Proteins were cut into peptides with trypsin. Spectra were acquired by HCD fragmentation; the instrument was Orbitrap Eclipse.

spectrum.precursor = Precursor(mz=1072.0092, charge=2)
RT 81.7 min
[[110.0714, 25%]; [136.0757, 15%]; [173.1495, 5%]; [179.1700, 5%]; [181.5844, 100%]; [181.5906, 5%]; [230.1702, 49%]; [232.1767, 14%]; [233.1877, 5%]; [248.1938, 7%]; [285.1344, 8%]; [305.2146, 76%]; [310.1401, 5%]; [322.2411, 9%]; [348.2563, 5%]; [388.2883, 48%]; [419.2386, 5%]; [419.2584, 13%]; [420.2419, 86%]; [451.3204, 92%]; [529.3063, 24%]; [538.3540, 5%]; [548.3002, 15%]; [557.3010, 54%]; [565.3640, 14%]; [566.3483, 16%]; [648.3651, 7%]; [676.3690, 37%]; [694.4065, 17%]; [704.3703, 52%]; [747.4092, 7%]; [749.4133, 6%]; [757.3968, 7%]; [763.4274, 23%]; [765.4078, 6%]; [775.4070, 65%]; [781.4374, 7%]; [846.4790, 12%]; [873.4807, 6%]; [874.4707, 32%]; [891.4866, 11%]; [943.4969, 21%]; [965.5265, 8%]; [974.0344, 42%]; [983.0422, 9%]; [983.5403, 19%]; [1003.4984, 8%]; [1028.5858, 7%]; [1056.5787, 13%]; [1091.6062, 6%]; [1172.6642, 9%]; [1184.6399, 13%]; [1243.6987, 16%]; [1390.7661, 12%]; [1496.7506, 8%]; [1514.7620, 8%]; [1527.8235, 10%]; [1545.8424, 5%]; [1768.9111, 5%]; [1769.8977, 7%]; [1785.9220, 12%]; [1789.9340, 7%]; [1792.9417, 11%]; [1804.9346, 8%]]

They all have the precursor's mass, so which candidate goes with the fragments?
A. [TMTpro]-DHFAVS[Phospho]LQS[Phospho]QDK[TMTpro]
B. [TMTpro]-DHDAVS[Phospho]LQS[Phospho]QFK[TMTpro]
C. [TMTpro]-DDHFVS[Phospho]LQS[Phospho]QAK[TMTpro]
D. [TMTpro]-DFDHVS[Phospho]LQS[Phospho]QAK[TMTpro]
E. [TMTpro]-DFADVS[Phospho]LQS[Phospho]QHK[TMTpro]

A, that is, [TMTpro]-DHFAVS[Phospho]LQS[Phospho]QDK[TMTpro]. Tally of matched b and y ions: 8 for A, 3 for B, 2 for C, 2 for D and 2 for E.

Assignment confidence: 0.99
Annotation: immonium H 110.0714, internal HF 285.1344, intact tag 305.2146, b1 420.2419, y1 451.3204, a2 529.3063, b2 557.3010, y2 566.3483, a3 676.3690, y3 694.4065, b3 704.3703, a4 747.4092, b4-18 757.3968, y4-98 763.4274, b4 775.4070, a5 846.4790, b5 874.4707, y5-98 891.4866, b6-98 943.4969, b7-98 1056.5787, b8-98 1184.6399